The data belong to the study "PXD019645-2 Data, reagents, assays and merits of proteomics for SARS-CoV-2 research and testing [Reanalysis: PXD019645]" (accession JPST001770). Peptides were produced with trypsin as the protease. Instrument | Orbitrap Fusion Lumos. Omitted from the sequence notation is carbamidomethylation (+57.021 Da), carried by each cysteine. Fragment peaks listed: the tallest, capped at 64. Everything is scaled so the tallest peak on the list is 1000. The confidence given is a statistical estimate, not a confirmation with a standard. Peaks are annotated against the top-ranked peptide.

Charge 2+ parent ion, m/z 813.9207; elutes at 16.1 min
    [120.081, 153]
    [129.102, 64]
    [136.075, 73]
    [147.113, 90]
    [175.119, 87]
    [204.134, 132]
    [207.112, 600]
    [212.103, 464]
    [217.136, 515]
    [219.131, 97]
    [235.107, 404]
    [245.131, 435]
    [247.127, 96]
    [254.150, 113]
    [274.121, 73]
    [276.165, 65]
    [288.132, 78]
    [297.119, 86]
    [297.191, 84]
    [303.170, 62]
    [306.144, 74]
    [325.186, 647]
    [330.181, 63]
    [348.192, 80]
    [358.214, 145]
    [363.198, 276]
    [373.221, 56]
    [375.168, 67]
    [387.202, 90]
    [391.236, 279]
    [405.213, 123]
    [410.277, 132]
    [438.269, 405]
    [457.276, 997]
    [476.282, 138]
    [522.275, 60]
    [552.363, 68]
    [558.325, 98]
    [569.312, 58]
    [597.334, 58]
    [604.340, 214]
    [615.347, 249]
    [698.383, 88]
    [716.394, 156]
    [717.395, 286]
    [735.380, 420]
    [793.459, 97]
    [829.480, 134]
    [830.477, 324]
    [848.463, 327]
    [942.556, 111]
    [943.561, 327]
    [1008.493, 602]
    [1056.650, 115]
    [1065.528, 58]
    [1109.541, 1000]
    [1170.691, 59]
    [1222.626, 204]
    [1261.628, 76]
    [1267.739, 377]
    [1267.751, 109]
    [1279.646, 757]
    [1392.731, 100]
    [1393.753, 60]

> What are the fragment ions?
y1 at 175.119, y2 at 276.165, y3 at 363.198, y4 at 476.282, y5 at 604.340, y6 at 735.380, y7 at 848.463, y8 at 1008.493, y9 at 1109.541, y10 at 1222.626, y11 at 1279.646, y12 at 1392.731, b2 at 235.107, b3 at 348.192, b4 at 405.213, y11-H2O at 1261.628, b3-H2O at 330.181, b4-H2O at 387.202, a2 at 207.112, internal LM-CO at 217.136, internal LM at 245.131, internal CL at 274.121, internal LTC at 375.168, immonium F at 120.081

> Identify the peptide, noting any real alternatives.
SFLGLTCLMQISTR, confident

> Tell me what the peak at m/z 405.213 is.
The identity of the m/z 405.213 peak is b4: the first 4 residues (SFLG), charge 1+.